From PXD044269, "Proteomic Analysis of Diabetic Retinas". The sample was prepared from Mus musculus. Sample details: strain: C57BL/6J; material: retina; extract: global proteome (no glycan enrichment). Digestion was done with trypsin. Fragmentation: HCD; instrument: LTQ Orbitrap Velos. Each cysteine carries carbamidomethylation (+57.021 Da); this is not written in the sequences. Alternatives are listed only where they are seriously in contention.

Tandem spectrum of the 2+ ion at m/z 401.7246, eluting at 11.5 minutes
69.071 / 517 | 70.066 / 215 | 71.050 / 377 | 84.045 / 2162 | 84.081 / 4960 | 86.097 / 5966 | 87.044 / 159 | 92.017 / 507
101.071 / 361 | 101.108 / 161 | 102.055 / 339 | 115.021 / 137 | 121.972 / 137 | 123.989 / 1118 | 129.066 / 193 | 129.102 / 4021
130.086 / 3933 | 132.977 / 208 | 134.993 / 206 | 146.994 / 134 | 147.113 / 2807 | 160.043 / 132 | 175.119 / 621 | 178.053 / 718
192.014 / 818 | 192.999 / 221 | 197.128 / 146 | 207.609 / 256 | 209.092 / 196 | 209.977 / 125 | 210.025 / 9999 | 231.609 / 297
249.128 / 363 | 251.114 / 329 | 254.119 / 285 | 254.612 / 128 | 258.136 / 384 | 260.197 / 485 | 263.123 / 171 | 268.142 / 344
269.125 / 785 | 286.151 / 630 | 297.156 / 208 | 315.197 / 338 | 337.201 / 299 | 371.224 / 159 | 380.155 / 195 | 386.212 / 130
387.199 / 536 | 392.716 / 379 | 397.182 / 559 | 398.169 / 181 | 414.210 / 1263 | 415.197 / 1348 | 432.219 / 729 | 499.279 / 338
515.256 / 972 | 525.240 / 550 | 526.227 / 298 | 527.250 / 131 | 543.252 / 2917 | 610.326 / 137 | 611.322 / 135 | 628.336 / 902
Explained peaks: y1 = 147.113; y2 = 260.197; b2 = 286.151; b4 = 414.210; b4 2+ = 207.609; b5 = 543.252; y1-H2O = 129.102; y1-NH3 = 130.086; y6-H2O = 628.336; b2-H2O = 268.142; b2-NH3 = 269.125; b4-NH3 = 397.182; b5-H2O = 525.240; b5-NH3 = 526.227; b5-H2O 2+ = 263.123; a4 = 386.212; a5 = 515.256; precursor-H2O 2+ = 392.716; imm E-H2O = 84.045; imm K-NH3 = 84.081; imm L/I = 86.097; imm K = 101.108; imm E = 102.055
Leading candidate: REAGEIK
Chance of being right: 80%
Close rivals: none
Observed mass: 801.435 Da